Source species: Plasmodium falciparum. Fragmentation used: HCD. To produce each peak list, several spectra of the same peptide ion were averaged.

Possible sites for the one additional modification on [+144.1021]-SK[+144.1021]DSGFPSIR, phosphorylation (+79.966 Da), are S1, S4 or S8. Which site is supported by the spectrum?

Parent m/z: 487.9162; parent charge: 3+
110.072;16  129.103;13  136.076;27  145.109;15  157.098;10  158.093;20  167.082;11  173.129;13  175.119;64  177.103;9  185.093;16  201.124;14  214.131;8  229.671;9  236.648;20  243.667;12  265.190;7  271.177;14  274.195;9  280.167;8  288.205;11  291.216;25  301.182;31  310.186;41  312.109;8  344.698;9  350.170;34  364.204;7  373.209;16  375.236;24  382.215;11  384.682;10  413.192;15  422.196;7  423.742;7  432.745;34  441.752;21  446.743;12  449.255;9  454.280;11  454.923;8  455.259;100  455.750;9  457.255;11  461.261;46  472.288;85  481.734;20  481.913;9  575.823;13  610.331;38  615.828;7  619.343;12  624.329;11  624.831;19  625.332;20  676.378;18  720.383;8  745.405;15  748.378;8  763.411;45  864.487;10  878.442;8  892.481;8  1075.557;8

site: S1 | peptide: [+144.1021]-S[+79.9663]K[+144.1021]DSGFPSIR. Looking at b3^2 at 350.170, y9^2 at 575.823 and y7 at 763.411, the match is with S1, not with S4. Modification at S1 explains y4^2 at 236.648, y3 at 375.236 and y4 at 472.288; modification at S8 does not.

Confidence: 0.99
Interpreted peaks: whole tag 145.109, int PS-CO 157.098, y1-NH3 158.093, int PS-H2O 167.082, int SI-CO 173.129, y1 175.119, int PS 185.093, int SI 201.124, y4^2 236.648, b2-H3PO4^2 243.667, y2-NH3 271.177, y2 288.205, b3-H3PO4^2 301.182, y5^2 310.186, b1 312.109, b4-H3PO4^2 344.698, b3^2 350.170, b5-H3PO4^2 373.209, y3 375.236, y7^2 382.215, b4-H2O^2 384.682, b5-H2O^2 413.192, b5^2 422.196, b6-H3PO4^2 446.743, y4-H2O 454.280, precursor-H3PO4^3 455.259, y4 472.288, precursor-H2O^3 481.913, y9^2 575.823, y6 676.378, b5-H3PO4 745.405, y7 763.411, y8 878.442, b6-H3PO4 892.481